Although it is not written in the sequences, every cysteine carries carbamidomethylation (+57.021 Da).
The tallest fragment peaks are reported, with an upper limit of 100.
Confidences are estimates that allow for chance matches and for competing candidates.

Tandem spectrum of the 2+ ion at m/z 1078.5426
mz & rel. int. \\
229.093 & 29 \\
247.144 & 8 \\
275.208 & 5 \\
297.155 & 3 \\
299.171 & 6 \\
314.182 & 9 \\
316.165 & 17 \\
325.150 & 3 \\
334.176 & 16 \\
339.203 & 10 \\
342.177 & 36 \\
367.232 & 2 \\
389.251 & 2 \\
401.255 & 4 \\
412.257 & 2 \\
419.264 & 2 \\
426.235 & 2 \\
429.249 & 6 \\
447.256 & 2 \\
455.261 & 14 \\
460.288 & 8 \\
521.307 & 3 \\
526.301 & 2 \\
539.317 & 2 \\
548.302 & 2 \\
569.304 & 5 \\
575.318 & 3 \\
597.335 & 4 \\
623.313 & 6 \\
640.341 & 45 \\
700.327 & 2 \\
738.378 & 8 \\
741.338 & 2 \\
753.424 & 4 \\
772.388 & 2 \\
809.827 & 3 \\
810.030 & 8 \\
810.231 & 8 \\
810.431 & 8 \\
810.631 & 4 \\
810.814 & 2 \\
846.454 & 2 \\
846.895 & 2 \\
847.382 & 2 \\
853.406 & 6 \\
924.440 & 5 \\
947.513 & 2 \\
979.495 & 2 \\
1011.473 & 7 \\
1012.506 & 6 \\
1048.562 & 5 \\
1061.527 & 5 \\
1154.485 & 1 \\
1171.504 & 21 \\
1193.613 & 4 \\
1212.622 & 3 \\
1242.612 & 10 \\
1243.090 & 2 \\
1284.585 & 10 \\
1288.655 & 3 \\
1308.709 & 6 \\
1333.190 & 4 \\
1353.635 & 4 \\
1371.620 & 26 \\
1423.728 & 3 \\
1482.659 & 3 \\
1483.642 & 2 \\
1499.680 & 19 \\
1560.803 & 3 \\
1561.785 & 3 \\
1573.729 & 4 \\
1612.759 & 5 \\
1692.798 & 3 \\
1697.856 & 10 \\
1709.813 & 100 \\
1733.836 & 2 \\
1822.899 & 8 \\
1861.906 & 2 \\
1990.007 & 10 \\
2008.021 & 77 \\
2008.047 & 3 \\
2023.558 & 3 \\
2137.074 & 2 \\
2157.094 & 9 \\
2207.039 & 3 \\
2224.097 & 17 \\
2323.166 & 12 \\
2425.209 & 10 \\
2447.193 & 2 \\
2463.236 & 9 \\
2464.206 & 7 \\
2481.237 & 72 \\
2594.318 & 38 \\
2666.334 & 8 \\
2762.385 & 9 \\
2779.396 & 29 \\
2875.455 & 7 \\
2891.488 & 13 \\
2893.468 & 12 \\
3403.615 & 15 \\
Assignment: VFSLPIQSLCSADYDATIR 99%
Bond coverage: 15 of 18
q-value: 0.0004
Protein: Copine-3 (NEMVEDRAFT_v1g168144, A7S9X6)
Position in protein: 190-208
Measured neutral mass: 2155.071 Da
What each peak is: y3 (389.25) | y4 (460.29) | y5 (575.32) | y6 (738.38) | y7 (853.41) | y8 (924.44) | y9 (1011.47) | y10 (1171.50) | y11 (1284.59) | y12 (1371.62) | y13 (1499.68) | y14 (1612.76) | y15 (1709.81) | y16 (1822.90) | b2 (247.14) | b3 (334.18) | b4 (447.26) | y10-NH3 (1154.49) | y13-NH3 (1482.66) | y13-H2O 2+ (741.34) | y15-NH3 (1692.80) | y15-NH3 2+ (846.90) | b3-H2O (316.17) | b4-H2O (429.25) | b5-H2O (526.30) | a4 (419.26) | int. PIQ (339.20) | int. PIQS (426.24) | int. PIQSL (539.32)

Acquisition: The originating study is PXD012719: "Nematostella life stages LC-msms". The sample under study is from Nematostella vectensis. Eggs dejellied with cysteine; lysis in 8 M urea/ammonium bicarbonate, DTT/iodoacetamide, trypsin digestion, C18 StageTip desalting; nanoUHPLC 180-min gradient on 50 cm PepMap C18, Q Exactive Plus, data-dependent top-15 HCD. Enzyme: trypsin. Peaks come from MaxQuant's processed lists, in which most multiply charged fragments are given as 1+.